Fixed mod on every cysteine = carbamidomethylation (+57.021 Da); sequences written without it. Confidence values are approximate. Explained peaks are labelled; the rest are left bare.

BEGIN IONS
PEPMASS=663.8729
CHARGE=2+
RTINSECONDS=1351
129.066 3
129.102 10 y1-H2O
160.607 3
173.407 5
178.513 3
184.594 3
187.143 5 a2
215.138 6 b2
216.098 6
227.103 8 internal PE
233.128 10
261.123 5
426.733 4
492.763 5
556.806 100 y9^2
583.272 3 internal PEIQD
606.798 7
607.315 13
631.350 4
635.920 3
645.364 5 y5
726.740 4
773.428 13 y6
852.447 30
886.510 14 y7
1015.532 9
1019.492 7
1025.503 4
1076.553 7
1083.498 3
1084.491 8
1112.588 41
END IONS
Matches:
  LTPEIQDNIRK | 90%
PTMs: none
Precursor error: +0.7 ppm
Explained intensity: 47%
Bonds covered: 4 of 10
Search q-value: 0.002
Protein: L-glyceraldehyde 3-phosphate reductase (gpr1, A0A0D8FWV0)
Protein positions: 306-316
Precursor neutral mass: 1325.731 Da
Residues the ladder does not order: L1-T2, P3-E4, D7-K11

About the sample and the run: Sample from Ferrimicrobium acidiphilum DSM 19497. Conditions of this sample: strain: DSM 19497; material: cells. Digestion was done with trypsin. Acquisition: HCD on Orbitrap Fusion.